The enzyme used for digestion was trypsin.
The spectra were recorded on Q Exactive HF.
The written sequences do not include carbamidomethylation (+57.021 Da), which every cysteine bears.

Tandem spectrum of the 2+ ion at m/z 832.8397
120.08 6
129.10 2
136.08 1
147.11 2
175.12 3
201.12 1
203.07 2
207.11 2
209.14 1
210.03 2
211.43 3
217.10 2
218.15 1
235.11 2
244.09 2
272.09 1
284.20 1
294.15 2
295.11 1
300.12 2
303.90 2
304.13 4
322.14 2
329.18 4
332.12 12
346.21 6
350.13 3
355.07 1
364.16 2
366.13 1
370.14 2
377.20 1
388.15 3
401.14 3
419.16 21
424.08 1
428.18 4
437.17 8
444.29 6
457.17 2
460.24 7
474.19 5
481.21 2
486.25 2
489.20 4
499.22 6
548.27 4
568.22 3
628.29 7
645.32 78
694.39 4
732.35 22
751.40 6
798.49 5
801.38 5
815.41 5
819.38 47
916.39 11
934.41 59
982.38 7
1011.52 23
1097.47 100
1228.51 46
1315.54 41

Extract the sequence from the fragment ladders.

With a charge of 2+, the precursor at m/z 832.8397 amounts to 1663.665 Da as a neutral molecule.

Reading the y ions from the C-terminus, with water plus a proton (19.018) as the start:
y1 147.11: +128.09 = K
y2 218.15: +71.04 = A
y3 346.21: +128.06 = Q
y5 548.27: +202.06 = tentatively A + M, or D + S, order unknown
y6 645.32: +97.05 = P
y7 732.35: +87.03 = S
y8 819.38: +87.03 = S
y9 934.41: +115.03 = D
y10 1097.47: +163.06 = Y
y11 1228.51: +131.04 = M
y12 1315.54: +87.03 = S
Whole peptide (MH+) minus the last y ion: 349.13 = tentatively W + Y, order unknown

b ions read from the N-terminal end; the starting point is a proton (1.007):
b2 203.07: +202.06 = tentatively A + M, or D + S, order unknown
b3 350.13: +147.06 = F
b4 437.17: +87.04 = S

Putting the steps together: [202.06 Da]FSMYDSSP[202.06 Da]QAK. This is not a full sequence.

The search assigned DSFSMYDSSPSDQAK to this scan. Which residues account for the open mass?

202.06 = DS (calculated 202.059)
202.06 = SD (calculated 202.059)
Calculated mass 1663.667 Da; observed 1663.665 Da.

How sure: near certain, 99%
Assigned peaks: 1097.47 y10, 645.32 y6, 934.41 y9, 819.38 y8, 1228.51 y11, 1315.54 y12, 732.35 y7, 419.16 b4-H2O, 332.12 b3-H2O, 916.39 y9-H2O, 437.17 b4, 628.29 y6-NH3, 120.08 imm F, 499.22 PSDQA internal, 346.21 y3, 428.18 PSDQ internal, 548.27 y5, 329.18 y3-NH3, 350.13 b3, 235.11 SF internal, 203.07 b2, 322.14 a3, 244.09 DQ internal, 300.12 PSD internal, 147.11 y1, 129.10 y1-H2O, 217.10 SF-H2O internal, 207.11 SF-CO internal, 136.08 imm Y, 218.15 y2, 201.12 y2-NH3